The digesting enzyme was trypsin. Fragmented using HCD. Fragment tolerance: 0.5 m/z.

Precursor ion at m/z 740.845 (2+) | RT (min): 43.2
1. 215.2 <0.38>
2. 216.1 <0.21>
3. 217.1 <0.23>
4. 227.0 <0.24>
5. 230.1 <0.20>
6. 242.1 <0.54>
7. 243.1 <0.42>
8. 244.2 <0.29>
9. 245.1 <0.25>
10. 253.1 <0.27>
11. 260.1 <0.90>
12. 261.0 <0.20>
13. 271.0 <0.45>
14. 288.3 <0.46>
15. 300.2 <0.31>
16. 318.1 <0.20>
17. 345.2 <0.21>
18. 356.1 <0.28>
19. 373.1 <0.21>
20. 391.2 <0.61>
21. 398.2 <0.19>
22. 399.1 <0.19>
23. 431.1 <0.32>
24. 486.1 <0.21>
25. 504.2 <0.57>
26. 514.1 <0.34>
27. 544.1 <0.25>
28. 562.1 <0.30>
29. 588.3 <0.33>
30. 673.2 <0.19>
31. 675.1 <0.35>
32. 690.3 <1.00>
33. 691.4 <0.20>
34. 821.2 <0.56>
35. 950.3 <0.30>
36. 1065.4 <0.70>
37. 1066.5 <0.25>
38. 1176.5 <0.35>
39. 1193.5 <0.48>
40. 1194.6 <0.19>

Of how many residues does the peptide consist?
Its length is 12 residues.

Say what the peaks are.
690.3 y6+, 260.1 y2+ or a2+, 1065.4 y9+, 391.2 y3+, 504.2 y4+, 821.2 y7+, 242.1 y2-H2O+, 1193.5 y10+, 514.1 b4-NH3+, 950.3 y8+, 1066.5 y9+ isotope, 373.1 y3-H2O+, 691.4 y6+ isotope, 399.1 b3-NH3+, 673.2 y6-NH3+, 1194.6 y10+ isotope, 398.2 b3-H2O+

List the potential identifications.
1. WTQDEMGEIMIK (confidence 0.99)

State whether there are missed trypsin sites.
None present.

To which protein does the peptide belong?
Glycine betaine-binding protein OpuAC (opuAC, P46922), residues 144 to 155.

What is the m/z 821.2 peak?
At m/z 821.2 the ion is y7+, which denotes the last 7 residues (MGEIMIK), charge 1+.

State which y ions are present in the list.
y3, y4, y6, y7, y8, y9 and y10.